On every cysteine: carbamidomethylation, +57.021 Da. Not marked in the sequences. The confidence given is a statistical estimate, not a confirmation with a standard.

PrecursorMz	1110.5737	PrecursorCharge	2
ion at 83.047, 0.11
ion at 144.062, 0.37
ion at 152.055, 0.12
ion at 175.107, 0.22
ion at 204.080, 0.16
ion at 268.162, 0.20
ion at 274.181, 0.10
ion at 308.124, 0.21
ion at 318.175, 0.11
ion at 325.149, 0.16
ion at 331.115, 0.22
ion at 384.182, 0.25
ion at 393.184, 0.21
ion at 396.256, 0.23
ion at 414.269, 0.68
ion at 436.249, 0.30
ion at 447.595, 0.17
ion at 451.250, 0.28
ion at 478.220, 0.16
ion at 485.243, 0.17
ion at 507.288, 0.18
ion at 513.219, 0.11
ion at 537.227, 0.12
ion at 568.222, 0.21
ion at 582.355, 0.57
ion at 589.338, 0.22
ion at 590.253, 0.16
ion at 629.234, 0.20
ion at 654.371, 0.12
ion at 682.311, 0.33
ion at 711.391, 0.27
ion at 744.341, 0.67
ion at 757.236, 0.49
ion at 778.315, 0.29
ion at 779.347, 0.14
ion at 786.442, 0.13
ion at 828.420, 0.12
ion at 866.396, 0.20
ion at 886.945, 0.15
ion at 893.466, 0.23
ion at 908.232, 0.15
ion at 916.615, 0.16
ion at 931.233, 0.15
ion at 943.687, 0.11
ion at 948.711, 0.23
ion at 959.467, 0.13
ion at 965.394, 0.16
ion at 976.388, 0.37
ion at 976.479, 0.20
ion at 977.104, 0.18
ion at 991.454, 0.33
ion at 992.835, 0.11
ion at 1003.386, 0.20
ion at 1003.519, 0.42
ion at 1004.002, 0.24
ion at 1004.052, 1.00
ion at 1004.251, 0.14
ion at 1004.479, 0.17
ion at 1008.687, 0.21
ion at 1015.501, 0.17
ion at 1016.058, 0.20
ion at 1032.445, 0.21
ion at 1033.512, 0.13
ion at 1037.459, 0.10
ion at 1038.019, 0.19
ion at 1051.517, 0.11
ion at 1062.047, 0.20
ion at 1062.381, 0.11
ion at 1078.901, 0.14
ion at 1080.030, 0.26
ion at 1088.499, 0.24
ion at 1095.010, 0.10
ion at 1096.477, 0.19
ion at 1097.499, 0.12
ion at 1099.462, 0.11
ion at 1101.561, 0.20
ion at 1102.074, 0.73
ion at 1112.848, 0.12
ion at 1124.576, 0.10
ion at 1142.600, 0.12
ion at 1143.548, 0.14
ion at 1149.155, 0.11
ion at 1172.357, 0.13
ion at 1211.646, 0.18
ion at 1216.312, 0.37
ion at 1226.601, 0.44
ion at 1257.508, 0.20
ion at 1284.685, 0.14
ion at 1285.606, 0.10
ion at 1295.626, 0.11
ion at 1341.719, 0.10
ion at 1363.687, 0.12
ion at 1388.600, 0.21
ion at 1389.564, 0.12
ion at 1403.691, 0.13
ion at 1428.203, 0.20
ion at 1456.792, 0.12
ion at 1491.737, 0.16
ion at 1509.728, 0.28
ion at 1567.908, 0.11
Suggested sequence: VDTNSNLLTTITVDEPAPGLK with a sodium ion in place of a proton (+21.982 Da) (unlocalised), 30%
Precursor neutral mass: 2219.133 Da
Ions assigned: y4-H2O = 396.256; y4 = 414.269; y6 = 582.355; y7 = 711.391; parent-H2O^2+ = 1101.561; b12 = 1295.626; y13 = 1341.719; b14-H2O = 1491.737; b14 = 1509.728; y15 = 1567.908

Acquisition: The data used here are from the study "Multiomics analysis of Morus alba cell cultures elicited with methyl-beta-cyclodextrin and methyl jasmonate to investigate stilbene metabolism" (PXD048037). The sample was sourced from Morus alba. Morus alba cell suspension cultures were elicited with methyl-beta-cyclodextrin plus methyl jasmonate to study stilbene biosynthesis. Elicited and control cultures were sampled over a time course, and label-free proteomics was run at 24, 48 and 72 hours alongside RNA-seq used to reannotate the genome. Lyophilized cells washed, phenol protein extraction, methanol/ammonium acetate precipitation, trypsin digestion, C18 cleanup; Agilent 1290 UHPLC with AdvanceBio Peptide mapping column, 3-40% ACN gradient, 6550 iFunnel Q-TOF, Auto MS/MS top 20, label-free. Experimental condition: material: suspension culture cells; extract: total protein, phenol extraction, tryptic digest. Proteins were cut into peptides with trypsin. Setup: 6550 iFunnel Q-TOF LC/MS, CID.